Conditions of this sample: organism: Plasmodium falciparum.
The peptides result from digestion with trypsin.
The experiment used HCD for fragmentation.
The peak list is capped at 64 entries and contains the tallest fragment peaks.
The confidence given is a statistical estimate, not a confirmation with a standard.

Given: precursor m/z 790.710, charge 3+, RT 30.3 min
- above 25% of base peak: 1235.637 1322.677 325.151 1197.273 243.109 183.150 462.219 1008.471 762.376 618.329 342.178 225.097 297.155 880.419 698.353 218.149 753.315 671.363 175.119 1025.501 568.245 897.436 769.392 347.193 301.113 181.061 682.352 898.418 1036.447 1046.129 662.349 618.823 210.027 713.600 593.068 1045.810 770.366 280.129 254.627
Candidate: QNVQDANMFSPIQQAHVDEAK
Reliability: very strong, 99%
Competing matches: none in contention
Modifications: none; Molecular formula: C100H156N30O35S; Backbone bonds with an ion: 11 of 20; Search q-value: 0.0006; Measured neutral mass: 2369.108 Da
Ion assignments: 1235.637 y11, 1322.677 y12, 325.151 b3-NH3, 243.109 b2, 462.219 y4, 1008.471 y9-NH3, 618.329 y11²⁺, 342.178 b3, 225.097 b2-H2O, 880.419 y8-NH3, 698.353 y6, 218.149 y2, 753.315 b7-NH3, 1025.501 y9, 568.245 b5-NH3, 897.436 y8, 769.392 y7, 347.193 y3, 301.113 int DAN